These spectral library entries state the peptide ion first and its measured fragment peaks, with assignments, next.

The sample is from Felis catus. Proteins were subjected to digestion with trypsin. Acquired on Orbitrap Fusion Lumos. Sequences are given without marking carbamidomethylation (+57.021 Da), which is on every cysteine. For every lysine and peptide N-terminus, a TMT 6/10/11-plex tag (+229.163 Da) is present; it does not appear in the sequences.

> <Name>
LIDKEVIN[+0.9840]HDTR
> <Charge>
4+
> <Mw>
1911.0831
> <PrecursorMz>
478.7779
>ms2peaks
- 102.055 5% (Imm-E)
- 110.071 31% (Imm-H)
- 120.080 25%
- 156.076 4%
- 157.125 5%
- 175.118 8% (y1)
- 183.148 9%
- 201.123 7%
- 211.143 7%
- 230.169 30% (tag ion)
- 253.092 4% (int N[+0.9840]H)
- 264.629 11% (y4++)
- 265.121 8%
- 276.166 42% (y2)
- 313.137 5% (y5-H2O++)
- 315.258 4% (a1)
- 322.143 5% (y5++)
- 330.269 4%
- 332.738 8%
- 338.182 3%
- 343.251 12% (b1)
- 343.745 5%
- 346.736 39%
- 376.275 22%
- 388.254 7%
- 391.192 11% (y3)
- 397.259 13%
- 402.180 3%
- 414.707 5%
- 420.253 14%
- 429.258 10%
- 442.321 18%
- 446.793 35%
- 456.337 7% (b2)
- 464.313 4%
- 464.814 38% (b4++)
- 474.274 6% (p-H2O++++)
- 475.343 26%
- 486.323 4%
- 487.312 3%
- 515.337 26%
- 527.411 3%
- 528.251 19% (y4)
- 528.834 8%
- 529.335 100% (b5++)
- 555.405 54%
- 564.872 20%
- 571.364 12% (b3)
- 578.370 4%
- 578.869 33% (b6++)
- 588.426 10%
- 601.348 43%
- 625.267 3% (y5-H2O)
- 635.411 6% (b7++)
- 643.277 27% (y5)
- 664.468 5%
- 685.479 21%
- 692.463 12%
- 692.924 11% (b8++)
- 720.421 5%
- 738.350 3% (y6-H2O)
- 748.417 8%
- 749.418 8%
- 756.360 8% (y6)
$$$$
Conf.: firm, 99%